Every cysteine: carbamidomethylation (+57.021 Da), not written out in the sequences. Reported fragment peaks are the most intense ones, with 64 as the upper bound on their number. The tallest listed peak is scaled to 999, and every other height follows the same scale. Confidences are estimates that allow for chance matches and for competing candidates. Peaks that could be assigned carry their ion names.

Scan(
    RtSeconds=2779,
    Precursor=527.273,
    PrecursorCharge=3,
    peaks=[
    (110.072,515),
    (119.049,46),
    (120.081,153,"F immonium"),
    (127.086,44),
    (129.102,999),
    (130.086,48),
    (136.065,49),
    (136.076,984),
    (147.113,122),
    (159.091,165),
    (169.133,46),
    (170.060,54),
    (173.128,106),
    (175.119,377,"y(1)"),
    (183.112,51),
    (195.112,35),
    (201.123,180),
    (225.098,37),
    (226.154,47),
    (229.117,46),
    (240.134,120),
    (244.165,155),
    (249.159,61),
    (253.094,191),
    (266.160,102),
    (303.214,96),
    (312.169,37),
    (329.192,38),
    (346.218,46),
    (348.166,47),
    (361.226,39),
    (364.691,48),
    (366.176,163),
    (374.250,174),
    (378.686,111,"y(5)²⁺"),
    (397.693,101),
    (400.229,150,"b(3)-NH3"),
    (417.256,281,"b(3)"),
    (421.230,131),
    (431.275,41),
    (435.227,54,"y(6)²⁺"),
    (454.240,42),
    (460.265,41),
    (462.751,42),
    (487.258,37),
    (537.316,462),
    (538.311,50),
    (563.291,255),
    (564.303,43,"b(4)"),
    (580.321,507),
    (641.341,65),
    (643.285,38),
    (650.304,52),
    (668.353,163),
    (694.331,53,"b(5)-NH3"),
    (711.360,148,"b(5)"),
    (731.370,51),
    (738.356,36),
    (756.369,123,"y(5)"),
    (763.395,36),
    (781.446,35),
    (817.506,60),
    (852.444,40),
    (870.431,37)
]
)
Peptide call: FIRM[Oxidation]FIRM[Oxidation]FMR - 0.60 or FIRM[Oxidation]FIRMFM[Oxidation]R - 0.35
The peaks do not settle the modification site.
From protein: Uncharacterized protein (DPMN_024452, A0A9D4LNX6)

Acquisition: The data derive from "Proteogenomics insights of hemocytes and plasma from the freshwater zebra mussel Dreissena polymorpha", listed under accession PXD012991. organism=Dreissena polymorpha. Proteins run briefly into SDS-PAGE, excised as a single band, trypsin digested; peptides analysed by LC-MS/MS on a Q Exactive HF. The peptides come from proteins digested with trypsin.